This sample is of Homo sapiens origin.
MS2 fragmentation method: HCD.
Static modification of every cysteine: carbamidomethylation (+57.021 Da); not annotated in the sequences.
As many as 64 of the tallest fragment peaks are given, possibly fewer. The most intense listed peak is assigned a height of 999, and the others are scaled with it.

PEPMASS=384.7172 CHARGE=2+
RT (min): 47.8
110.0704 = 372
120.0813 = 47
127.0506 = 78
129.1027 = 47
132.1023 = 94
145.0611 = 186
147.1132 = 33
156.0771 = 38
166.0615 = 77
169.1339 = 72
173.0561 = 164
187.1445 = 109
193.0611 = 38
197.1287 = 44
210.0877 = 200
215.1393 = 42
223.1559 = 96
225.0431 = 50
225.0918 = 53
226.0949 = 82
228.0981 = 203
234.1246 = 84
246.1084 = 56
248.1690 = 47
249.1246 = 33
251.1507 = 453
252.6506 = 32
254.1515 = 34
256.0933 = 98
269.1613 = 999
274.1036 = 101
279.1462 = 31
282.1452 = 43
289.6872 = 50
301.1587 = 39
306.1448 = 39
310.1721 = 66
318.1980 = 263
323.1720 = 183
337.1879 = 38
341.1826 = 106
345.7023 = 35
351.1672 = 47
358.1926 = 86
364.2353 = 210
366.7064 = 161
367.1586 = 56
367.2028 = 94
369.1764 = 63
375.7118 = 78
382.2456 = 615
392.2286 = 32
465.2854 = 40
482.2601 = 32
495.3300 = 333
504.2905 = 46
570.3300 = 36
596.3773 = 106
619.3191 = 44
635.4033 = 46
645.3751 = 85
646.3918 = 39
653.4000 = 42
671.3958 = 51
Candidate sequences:
  DGTIIHL (near certain)
Modified residues: none
Formula: C34H57N9O11
Theoretical neutral mass: 767.4178 Da
Intensity explained: 64%
Backbone bonds with an ion: 6 of 6
Protein match: Tyrosine-protein phosphatase non-receptor type 6 (PTPN6, P29350)
Position in protein: 90-96
Order not shown by the fragments: none
Peak labels:
m/z 269.16: y2
m/z 382.25: y3
m/z 251.15: y2-H2O
m/z 110.07: imm. H
m/z 495.33: y4
m/z 318.20: y6-H2O^2+
m/z 364.24: y3-H2O
m/z 145.06: a2
m/z 173.06: b2
m/z 187.14: internal TI-CO
m/z 596.38: y5
m/z 274.10: b3
m/z 256.09: b3-H2O
m/z 132.10: y1
m/z 375.71: prec-H2O^2+
m/z 369.18: b4-H2O
m/z 246.11: a3
m/z 289.69: y5-H2O^2+
m/z 248.17: y4^2+
m/z 619.32: b6-H2O
m/z 197.13: internal TI-H2O
m/z 653.40: y6
m/z 215.14: internal TI
m/z 465.29: internal TIIH
m/z 482.26: b5-H2O